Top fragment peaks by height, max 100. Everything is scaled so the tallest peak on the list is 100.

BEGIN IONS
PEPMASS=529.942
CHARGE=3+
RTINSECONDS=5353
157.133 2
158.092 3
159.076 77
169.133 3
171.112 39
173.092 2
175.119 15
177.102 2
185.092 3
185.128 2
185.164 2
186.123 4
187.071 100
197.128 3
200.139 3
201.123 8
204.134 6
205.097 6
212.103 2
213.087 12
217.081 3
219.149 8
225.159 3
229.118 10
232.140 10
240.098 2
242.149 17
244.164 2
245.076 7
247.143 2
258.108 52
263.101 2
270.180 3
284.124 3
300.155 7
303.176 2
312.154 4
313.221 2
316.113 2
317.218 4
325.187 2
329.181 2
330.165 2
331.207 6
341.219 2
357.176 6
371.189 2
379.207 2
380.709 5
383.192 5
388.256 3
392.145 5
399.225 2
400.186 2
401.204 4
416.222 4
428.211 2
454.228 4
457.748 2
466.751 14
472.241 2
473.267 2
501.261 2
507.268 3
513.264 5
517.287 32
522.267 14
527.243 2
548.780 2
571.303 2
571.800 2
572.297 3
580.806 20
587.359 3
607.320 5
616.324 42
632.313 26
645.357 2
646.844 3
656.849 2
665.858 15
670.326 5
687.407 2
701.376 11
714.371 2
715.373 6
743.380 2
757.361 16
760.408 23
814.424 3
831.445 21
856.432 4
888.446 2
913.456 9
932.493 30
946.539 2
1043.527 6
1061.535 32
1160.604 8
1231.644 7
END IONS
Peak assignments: 175.12 y1 | 232.14 y2 | 331.21 y3 | 517.29 y4 | 632.31 y5 | 760.41 y6 | 380.71 y6++ | 831.45 y7 | 416.22 y7++ | 932.49 y8 | 466.75 y8++ | 1061.54 y9 | 1160.60 y10 | 580.81 y10++ | 1231.64 y11 | 616.32 y11++ | 665.86 y12++ | 701.38 y13++ | 187.07 b2 | 258.11 b3 | 357.18 b4 | 428.21 b5 | 158.09 y1-NH3 | 743.38 y6-NH3 | 814.42 y7-NH3 | 457.75 y8-H2O++ | 1043.53 y9-H2O | 522.27 y9-H2O++ | 571.80 y10-H2O++ | 572.30 y10-NH3++ | 607.32 y11-H2O++ | 656.85 y12-H2O++ | 240.10 b3-H2O | 670.33 b13-NH3++ | 159.08 a2 | 329.18 a4 | 171.11 int. AV | 173.09 int. TA | 200.14 int. AK | 201.12 int. VE-CO | 229.12 int. VE | 242.15 int. AAV | 270.18 int. VAV | 300.16 int. AVE | 312.15 int. VET-H2O | 330.17 int. VET | 341.22 int. AVAV | 399.23 int. VAVE | 401.20 int. AVET
Candidates, best first:
  DAAVAVETAKDWVGR (0.99)
Calculated mass: 1586.8053 Da
Intensity explained: 80%
Bond coverage: 13 of 14
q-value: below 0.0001
Source protein: Corrinoid methyltransferase protein, putative (SPO2160, Q5LRG8)
Location: 211-225
Precursor neutral mass: 1586.804 Da
Stretches of unproven order: D1-A2

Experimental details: The study covers Alteromonas macleodii and Ruegeria pomeroyi DSS-3. Recorded for this sample: strain: DSS-3; material: cells; medium: acetate. Proteins were digested with trypsin. For these measurements the instrument was Orbitrap Fusion.